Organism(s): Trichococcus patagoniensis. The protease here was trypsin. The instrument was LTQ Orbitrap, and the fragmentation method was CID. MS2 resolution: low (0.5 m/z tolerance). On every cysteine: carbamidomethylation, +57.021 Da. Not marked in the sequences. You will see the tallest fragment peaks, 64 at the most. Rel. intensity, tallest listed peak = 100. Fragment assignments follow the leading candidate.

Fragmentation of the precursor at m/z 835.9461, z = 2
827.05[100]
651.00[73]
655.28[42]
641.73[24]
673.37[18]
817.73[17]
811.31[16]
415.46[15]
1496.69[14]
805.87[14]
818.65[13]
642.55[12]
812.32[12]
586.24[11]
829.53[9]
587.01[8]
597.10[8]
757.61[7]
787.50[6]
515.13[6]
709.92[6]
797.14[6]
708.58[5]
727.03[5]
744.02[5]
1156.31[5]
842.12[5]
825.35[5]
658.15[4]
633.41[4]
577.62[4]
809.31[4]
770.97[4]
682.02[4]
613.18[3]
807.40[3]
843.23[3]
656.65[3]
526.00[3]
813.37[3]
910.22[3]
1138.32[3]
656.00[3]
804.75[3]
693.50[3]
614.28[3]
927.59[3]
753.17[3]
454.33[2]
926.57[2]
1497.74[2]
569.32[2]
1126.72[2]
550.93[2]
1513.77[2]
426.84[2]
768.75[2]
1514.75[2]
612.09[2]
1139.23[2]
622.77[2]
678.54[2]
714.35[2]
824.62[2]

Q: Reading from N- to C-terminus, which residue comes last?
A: Residue: arginine (R).

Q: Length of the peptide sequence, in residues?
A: 15 residues long.

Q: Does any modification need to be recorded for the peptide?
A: No reportable modification.

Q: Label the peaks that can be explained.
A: 515.13 (y4), 829.53 (y7), 415.46 (y7^2), 651.00 (y11^2), 842.12 (b8), 1156.31 (b11), 1496.69 (b14), 811.31 (y7-H2O), 641.73 (y11-H2O^2), 597.10 (b6-NH3), 825.35 (b8-NH3), 1138.32 (b11-H2O), 586.24 (a6 or y10^2), 827.05 (parent-H2O^2), 843.23 (b8 isotope), 1139.23 (b11-H2O isotope), 1497.74 (b14 isotope)

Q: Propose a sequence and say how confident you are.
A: LAADENLDGKEALRR (very high)

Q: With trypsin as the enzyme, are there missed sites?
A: 2 (after K10 and R14).

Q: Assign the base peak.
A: Ion: parent-H2O^2. m/z: 827.05. Corresponds to the whole peptide after loss of water.

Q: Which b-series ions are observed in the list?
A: b8, b11 and b14.